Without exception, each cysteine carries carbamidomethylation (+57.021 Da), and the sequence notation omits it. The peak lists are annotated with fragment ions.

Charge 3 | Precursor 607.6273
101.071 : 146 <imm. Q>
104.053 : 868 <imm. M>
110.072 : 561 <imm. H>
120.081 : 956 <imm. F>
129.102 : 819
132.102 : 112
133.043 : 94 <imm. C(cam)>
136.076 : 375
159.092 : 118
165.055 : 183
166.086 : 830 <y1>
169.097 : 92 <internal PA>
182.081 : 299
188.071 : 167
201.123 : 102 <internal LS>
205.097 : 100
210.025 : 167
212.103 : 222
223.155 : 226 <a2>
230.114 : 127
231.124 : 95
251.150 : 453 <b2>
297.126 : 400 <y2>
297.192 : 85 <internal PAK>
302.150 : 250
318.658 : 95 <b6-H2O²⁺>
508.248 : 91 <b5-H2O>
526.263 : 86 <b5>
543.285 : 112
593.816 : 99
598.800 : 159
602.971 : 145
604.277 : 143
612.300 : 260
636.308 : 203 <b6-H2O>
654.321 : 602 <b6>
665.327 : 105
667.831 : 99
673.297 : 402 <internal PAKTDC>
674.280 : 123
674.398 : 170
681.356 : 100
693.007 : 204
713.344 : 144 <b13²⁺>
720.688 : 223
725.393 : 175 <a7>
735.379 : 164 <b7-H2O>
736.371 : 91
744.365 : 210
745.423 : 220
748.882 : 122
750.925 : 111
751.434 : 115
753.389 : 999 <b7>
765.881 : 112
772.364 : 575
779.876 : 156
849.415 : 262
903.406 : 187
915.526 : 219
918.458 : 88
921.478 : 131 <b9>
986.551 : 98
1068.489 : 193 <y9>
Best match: HLSTSQVPAKTDCVMF (confidence 99%)
PTMs: only the fixed ones
Calculated mass: 1819.8597 Da
Bond coverage: 8 of 15
Species: Homo sapiens
Measured neutral mass: 1819.860 Da

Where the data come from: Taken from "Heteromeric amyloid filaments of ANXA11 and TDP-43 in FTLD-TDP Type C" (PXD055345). The sample originates from Homo sapiens. enzyme=chymotrypsin. Instrument used: Q Exactive Plus. Fragmentation used: HCD.